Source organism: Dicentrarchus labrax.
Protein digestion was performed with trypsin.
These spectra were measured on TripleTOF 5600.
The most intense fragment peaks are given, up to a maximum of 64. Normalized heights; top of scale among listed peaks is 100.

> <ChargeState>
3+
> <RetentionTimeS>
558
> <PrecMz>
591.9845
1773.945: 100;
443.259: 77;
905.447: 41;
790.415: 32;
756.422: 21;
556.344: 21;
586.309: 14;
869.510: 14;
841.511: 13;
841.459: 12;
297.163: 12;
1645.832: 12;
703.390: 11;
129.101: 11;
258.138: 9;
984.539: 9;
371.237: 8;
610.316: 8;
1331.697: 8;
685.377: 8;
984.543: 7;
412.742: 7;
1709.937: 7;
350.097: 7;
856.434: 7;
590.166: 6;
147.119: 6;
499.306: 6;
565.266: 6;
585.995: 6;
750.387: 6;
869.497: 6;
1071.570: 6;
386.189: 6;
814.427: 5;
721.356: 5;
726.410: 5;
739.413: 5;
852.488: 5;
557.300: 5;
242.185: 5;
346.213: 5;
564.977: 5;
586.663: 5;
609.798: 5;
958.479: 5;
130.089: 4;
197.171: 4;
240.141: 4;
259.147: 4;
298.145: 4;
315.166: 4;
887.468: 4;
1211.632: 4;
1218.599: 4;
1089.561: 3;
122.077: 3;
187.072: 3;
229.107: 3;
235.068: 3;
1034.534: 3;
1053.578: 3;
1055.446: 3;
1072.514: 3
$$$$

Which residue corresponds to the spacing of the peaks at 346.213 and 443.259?
Between the peaks lies a gap of 97.046, matching proline (P), for which the residue mass is 97.053.

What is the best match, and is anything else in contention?
KLEKGEAIDSM(ox)IPAQK
Assignment confidence: high, 99%
Alternatives: -

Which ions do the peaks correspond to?
y1-H2O = 129.101, int(GE) = 187.072, b2 = 242.185, int(EKG) = 315.166, y3 = 346.213, y4 = 443.259, b5 = 556.344, parent-NH3+++ = 586.309, b11++ = 609.798, b6 = 685.377, y6 = 703.390, y7-CH4SO = 726.410, b14++ = 750.387, b7 = 756.422, y7 = 790.415, b15++ = 814.427, a8 = 841.511, b8-NH3 = 852.488, b8 = 869.510, y8 = 905.447, b9 = 984.539, b10-H2O = 1053.578, b10 = 1071.570, y10-NH3 = 1072.514, y10 = 1089.561, y12-CH4SO = 1211.632, b11 = 1218.599, b12 = 1331.697, y15 = 1645.832, parent = 1773.945

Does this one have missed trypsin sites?
Yes; the enzyme missed 2, after K1 and K4.

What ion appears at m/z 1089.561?
m/z 1089.561 is identified as y10, representing the last 10 residues (AIDSMIPAQK), charge 1+.

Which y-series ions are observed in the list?
y3, y4, y6, y7, y8, y10 and y15.